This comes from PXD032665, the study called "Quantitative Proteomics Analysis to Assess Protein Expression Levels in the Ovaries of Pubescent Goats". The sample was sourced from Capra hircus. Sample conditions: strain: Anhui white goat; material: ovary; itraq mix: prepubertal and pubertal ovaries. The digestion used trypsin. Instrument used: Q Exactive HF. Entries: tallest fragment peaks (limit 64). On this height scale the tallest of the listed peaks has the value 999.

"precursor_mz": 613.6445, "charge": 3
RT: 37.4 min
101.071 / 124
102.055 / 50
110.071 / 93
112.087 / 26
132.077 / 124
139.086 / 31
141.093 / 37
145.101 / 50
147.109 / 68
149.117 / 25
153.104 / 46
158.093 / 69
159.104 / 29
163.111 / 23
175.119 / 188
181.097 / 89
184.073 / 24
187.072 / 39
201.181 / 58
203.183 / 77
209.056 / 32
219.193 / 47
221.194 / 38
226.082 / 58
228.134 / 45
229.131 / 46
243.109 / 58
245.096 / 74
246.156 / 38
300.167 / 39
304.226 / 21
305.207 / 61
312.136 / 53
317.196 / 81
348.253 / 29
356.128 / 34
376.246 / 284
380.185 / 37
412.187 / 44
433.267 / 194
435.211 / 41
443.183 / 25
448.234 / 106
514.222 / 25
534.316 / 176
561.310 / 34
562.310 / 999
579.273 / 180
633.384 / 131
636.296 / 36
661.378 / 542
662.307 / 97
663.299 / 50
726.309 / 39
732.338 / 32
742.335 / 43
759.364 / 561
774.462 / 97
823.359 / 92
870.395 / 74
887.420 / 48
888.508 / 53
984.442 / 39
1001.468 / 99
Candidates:
* [+304.2054]-AGEVINQPM[+15.9949]MMAAR (98%)
PTMs: an iTRAQ 8-plex tag on the N-terminus and oxidation on M9 | Monoisotopic mass: 1837.9156 Da | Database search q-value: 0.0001 | Precursor neutral mass: 1837.912 Da
Fragment annotation:
b3: 562.310
y7-CH4SO: 759.364
b4: 661.378
b1: 376.246
b2: 433.267
y1: 175.119
y5: 579.273
a3: 534.316
a4: 633.384
imm Q: 101.071
y4: 448.234
y9-CH4SO: 1001.468
b5: 774.462
y6-CH4SO: 662.307
y7: 823.359
y3: 317.196
int PM[+15.9949]: 245.096
y1-NH3: 158.093
int NQ: 243.109
b6: 888.508
imm E: 102.055
y8-CH4SO: 887.420
y2-NH3: 229.131
int IN: 228.134
y7++: 412.187
y6: 726.309
y3-NH3: 300.167
int GE: 187.072
y2: 246.156
y7-CH4SO++: 380.185
y13++: 732.338
a1: 348.253
imm R-NH3: 112.087